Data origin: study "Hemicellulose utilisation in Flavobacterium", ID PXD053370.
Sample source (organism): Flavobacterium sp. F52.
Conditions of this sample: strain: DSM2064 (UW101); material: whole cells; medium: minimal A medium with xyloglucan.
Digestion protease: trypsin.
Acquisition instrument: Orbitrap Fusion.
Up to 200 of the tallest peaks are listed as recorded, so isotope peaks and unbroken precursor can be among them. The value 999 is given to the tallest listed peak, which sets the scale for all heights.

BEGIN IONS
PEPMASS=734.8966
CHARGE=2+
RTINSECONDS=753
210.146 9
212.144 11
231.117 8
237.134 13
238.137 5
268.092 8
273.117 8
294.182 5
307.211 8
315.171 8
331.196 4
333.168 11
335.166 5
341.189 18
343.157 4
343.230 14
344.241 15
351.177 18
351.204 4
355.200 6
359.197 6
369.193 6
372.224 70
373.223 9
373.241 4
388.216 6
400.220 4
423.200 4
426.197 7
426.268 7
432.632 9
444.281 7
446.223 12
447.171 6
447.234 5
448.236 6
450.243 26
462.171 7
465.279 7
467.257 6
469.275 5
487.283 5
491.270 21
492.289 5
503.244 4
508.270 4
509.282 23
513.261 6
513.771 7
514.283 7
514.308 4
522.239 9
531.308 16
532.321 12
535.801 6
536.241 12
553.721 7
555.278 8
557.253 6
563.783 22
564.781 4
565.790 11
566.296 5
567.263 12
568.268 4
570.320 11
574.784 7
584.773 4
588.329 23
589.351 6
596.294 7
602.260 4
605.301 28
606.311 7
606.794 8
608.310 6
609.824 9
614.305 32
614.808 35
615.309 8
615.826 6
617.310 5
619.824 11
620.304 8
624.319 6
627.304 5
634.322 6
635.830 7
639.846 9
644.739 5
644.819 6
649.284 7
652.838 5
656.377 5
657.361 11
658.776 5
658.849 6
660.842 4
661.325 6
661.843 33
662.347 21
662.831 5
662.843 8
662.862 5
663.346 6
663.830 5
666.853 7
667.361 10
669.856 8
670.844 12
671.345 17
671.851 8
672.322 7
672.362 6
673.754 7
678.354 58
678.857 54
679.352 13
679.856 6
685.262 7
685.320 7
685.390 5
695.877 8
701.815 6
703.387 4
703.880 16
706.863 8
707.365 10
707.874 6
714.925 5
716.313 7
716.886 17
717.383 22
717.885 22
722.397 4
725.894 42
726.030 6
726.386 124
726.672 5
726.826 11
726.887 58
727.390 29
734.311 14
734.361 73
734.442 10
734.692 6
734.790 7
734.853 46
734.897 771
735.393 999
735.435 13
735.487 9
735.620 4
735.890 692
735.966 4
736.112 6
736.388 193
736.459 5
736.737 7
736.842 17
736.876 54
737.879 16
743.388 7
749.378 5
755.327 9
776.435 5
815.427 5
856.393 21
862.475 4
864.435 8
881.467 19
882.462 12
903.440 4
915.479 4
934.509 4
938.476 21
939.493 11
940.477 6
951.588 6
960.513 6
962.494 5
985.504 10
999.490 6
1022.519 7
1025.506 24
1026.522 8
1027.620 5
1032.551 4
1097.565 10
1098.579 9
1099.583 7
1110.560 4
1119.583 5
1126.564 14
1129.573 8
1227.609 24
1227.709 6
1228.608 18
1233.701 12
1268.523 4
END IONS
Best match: IKTTSGPQFHPQK (very high, 99%)
PTMs: none
Elemental formula: C66H105N19O19
Monoisotopic mass: 1467.7834 Da
Precursor mass error: -3.2 ppm
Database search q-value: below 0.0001
Observed mass: 1467.779 Da
Order not fixed by the main ion series: Q8-F9, P11-Q12
Annotated peaks: 372.22 is y3, 509.28 is y4, 881.47 is y7, 938.48 is y8, 1025.51 is y9, 513.26 is y9++, 1126.56 is y10, 563.78 is y10++, 1227.61 is y11, 614.31 is y11++, 678.35 is y12++, 343.23 is b3, 444.28 is b4, 531.31 is b5, 588.33 is b6, 685.39 is b7, 960.51 is b9, 1097.57 is b10, 661.84 is b12++, 355.20 is y3-NH3, 491.27 is y4-H2O, 864.44 is y7-NH3, 555.28 is y10-NH3++, 605.30 is y11-H2O++, 669.86 is y12-NH3++, 426.27 is b4-H2O, 514.28 is b5-NH3, 570.32 is b6-H2O, 652.84 is b12-H2O++, 725.89 is p-H2O++, 726.39 is p-NH3++, 734.90 is p++, 331.20 is int. KTT, 343.16 is int. TSGP, 614.81 is y11++ M+1, 615.31 is y11++ M+2, 662.35 is b12++ M+1, 662.84 is b12++ M+2, 663.35 is b12++ M+3, 678.86 is y12++ M+1, 679.35 is y12++ M+2, 679.86 is y12++ M+3, 726.89 is p-NH3++ M+1, 727.39 is p-NH3++ M+2, 735.39 is p++ M+1, 882.46 is y7 M+1, 1228.61 is y11 M+1